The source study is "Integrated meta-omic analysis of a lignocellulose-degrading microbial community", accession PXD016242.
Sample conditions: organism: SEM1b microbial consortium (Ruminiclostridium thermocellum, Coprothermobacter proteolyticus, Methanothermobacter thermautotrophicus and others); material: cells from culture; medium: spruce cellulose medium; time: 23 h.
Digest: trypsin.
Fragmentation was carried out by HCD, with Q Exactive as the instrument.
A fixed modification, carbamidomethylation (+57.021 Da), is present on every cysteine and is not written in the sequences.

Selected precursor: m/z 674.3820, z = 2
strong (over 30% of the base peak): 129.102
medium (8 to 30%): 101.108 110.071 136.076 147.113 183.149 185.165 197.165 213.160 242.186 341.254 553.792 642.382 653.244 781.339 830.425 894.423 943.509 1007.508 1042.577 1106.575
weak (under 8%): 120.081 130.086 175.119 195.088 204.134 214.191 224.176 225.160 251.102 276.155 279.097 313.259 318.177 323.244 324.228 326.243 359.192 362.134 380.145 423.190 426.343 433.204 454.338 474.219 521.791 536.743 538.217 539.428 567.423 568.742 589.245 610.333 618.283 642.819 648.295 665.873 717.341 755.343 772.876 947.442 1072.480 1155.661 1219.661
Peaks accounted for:
101.108: a1
129.102: y1-H2O
130.086: y1-NH3
147.113: y1
214.191: a2
224.176: b2-H2O
225.160: b2-NH3
242.186: b2
276.155: y2
313.259: a3
323.244: b3-H2O
324.228: b3-NH3
326.243: internal IVI
341.254: b3
359.192: y3-CH4SO
423.190: y3
426.343: a4
454.338: b4
474.219: y4-CH4SO
521.791: y9-CH4SO++
538.217: y4
539.428: a5
553.792: y9++
567.423: b5
589.245: y5-CH4SO
610.333: y10++
642.382: parent-CH4SO++
653.244: y5
665.873: parent-NH3++
717.341: y6-CH4SO
781.339: y6
830.425: y7-CH4SO
894.423: y7
943.509: y8-CH4SO
1007.508: y8
1042.577: y9-CH4SO
1106.575: y9
1155.661: y10-CH4SO
1219.661: y10
Suggested sequence: KIVILKDDM(ox)EK
Probability correct: 0.99
Theoretical neutral mass: 1346.7479 Da | Mass error: +1.1 ppm | Intensity explained: 69% | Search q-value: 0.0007 | Neutral mass: 1346.749 Da | Order taken from the database: none
Probable co-eluting peptide: YDTVHGQFKGEISQDNGK/3 at m/z 674.99, with y2 204.134, b2 279.097, y3 318.177, b3 380.145, y4 433.204, y6 648.295, y9 947.442